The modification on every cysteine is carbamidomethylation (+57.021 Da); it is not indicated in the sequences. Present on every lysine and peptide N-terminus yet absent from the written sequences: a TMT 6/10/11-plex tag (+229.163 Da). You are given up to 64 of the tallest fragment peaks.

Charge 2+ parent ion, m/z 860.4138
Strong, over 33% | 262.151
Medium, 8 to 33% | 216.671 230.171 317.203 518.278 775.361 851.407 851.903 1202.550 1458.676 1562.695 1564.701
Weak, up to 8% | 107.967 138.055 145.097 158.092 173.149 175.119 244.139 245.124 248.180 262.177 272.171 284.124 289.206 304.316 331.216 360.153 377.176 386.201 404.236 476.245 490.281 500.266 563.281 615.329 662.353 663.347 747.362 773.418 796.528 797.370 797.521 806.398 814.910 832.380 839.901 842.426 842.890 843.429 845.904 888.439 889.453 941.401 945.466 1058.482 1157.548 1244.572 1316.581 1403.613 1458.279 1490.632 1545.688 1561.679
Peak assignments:
* 175.119 = y1 +R
* 262.151 = y2 +S
* 377.176 = y3 +D
* 476.245 = y4 +V
* 563.281 = y5 +S
* 662.353 = y6 +V
* 888.439 = y8 +PE
* 945.466 = y9 +G
* 1202.550 = y11 +PC
* 1316.581 = y12 +N
* 1403.613 = y13 +S
* 317.203 = b1 +S
* 404.236 = b2 +S
* 518.278 = b3 +N
* 615.329 = b4 +P
* 775.361 = b5 +C
* 832.380 = b6 +G
* 1058.482 = b8 +PE
* 1157.548 = b9 +V
* 1244.572 = b10 +S
* 1458.676 = b12 +VD
* 1545.688 = b13 +S
* 158.092 = y1-NH3
* 244.139 = y2-H2O
* 245.124 = y2-NH3
* 360.153 = y3-NH3
* 500.266 = b3-H2O
* 289.206 = a1
* 490.281 = a3
* 747.362 = a5
* 851.407 = prec-H2O++
* 851.903 = prec-NH3++
* 284.124 = internal GPE
* 230.171 = intact tag
Candidate peptides:
#1 SSNPCGPEVSVDSR	0.99
PTMs: only the fixed ones; Molecular formula: C66[13C]4H115N20[15N]O27S; Calculated mass: 1718.8097 Da; Error: +2.0 ppm; Explained intensity: 78%; Neutral mass: 1718.813 Da

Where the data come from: Origin (species): Rattus norvegicus. Digestion: trypsin. MS/MS on Q Exactive HF, fragmentation by HCD.